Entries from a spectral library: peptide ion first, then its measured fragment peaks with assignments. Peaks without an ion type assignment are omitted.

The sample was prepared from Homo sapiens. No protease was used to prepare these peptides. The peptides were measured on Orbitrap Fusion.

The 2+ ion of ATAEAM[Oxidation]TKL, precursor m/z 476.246
102.055 <0.05>[immonium E] 132.102 <0.05>[y1] 145.097 <1.00>[a2] 155.082 <0.60>[b2-18] 173.092 <0.79>[b2] 183.077 <0.06>[internal AE-18] 201.087 <0.20>[internal AE] 212.140 <0.19>[internal TK-18] 226.119 <0.25>[b3-18] 230.151 <0.37>[internal TK]
249.091 <0.10>[internal M[Oxidation]T] 260.197 <0.19>[y2] 272.124 <0.18>[internal AEA] 320.127 <0.08>[internal AM[Oxidation]T] 343.234 <0.10>[y3-18] 361.245 <0.21>[y3] 444.283 <0.11>[y4-64] 508.279 <0.21>[y4] 515.320 <0.26>[y5-64] 579.319 <0.65>[y5]
644.362 <0.11>[y6-64] 690.348 <0.13>[y6-18] 708.362 <0.69>[y6] 715.402 <0.79>[y7-64] 779.395 <0.66>[y7]
Match probability: 99%

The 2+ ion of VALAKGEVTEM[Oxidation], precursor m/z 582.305
102.055 <0.08>[immonium E] 143.118 <0.28>[a2] 157.134 <0.03>[internal AL-28] 166.053 <1.00>[y1] 171.113 <0.35>[b2] 185.129 <0.05>[internal AL] 200.140 <0.04>[internal AK] 231.098 <0.05>[y2-64] 277.086 <0.39>[y2-18] 284.198 <0.19>[b3]
295.096 <0.05>[y2] 313.225 <0.06>[internal LAK] 355.234 <0.09>[b4] 396.145 <0.15>[y3] 550.300 <0.05>[parent-64^2+] 669.395 <0.29>[b7] 745.376 <0.09>[y7-64] 768.465 <0.07>[b8] 809.372 <0.08>[y7] 816.415 <0.10>[y8-64]
880.415 <0.10>[y8] 929.500 <0.08>[y9-64] 993.488 <0.26>[y9] 998.544 <0.08>[b10] 1064.527 <0.11>[y10]
Match probability: 99%

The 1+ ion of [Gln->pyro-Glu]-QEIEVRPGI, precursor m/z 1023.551
286.177 <0.43>[y3] 326.171 <0.15>[a3] 354.166 <0.31>[b3] 425.253 <0.32>[y4-17] 483.211 <0.47>[b4] 541.348 <1.00>[y5] 710.381 <0.22>[a6] 738.377 <0.90>[b6] 783.472 <0.25>[y7]
Match probability: 99%

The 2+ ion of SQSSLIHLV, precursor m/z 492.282
110.072 <0.92>[immonium H] 188.103 <0.07>[a2] 198.088 <0.08>[b2-18] 199.072 <0.24>[b2-17] 216.098 <0.72>[b2] 231.171 <0.14>[y2] 270.145 <0.30>[internal SSL-18] 285.119 <0.05>[b3-18] 286.103 <0.04>[b3-17] 288.156 <0.22>[internal SSL]
303.131 <0.09>[b3] 350.219 <0.06>[y3-18] 364.235 <0.33>[internal LIH] 368.229 <1.00>[y3] 401.241 <0.10>[internal SSLI] 451.267 <0.22>[internal SLIH] 477.321 <0.06>[internal LIHL] 481.314 <0.20>[y4] 594.400 <0.07>[y5] 681.431 <0.13>[y6]
735.379 <0.07>[b7-18] 750.452 <0.07>[y7-18] 768.462 <0.38>[y7] 879.494 <0.15>[y8-17]
Match probability: 99%